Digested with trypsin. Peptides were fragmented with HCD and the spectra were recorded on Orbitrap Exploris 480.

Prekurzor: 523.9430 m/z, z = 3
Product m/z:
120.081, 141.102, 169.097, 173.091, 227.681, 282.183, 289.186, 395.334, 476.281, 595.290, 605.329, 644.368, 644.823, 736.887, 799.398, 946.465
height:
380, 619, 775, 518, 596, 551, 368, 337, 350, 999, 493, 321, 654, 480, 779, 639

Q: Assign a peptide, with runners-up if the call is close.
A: PALVGWFGHELSTR
Match probability: 99%

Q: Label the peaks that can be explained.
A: 476.281: y(4), 605.329: y(5), 799.398: y(7), 946.465: y(8), 595.290: y(10)²⁺, 644.823: y(11)²⁺, 736.887: y(13)²⁺, 169.097: b(2), 282.183: b(3), 141.102: a(2), 120.081: immonium F

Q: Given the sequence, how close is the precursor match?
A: Calculated m/z 523.9439 implies an error of -1.8 ppm.